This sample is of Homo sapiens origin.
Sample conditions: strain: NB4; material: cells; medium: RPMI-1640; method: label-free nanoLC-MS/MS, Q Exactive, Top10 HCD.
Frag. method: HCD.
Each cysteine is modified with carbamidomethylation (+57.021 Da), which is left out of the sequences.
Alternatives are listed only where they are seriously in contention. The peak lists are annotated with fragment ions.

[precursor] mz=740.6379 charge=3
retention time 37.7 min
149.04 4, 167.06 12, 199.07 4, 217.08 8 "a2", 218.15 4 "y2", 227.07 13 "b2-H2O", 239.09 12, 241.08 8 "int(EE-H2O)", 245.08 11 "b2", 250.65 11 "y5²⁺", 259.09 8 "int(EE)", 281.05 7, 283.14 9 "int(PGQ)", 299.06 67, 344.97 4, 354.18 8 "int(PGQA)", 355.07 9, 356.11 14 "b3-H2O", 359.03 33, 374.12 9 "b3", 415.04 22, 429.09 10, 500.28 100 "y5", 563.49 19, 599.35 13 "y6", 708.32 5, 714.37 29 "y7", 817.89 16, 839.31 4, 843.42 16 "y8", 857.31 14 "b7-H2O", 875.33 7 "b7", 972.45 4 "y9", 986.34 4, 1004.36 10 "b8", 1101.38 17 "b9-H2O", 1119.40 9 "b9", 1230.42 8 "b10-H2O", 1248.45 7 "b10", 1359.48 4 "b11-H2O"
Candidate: EDEEDKEEDEEEDVPGQAK [confident]
Mods: none
Chemical formula: C88H134N22O45
Calculated monoisotopic mass: 2218.8873 Da
Taxon: Homo sapiens
Precursor neutral mass: 2218.892 Da
Order taken from the database: E1-D2, E4-E7, P15-Q17, A18-K19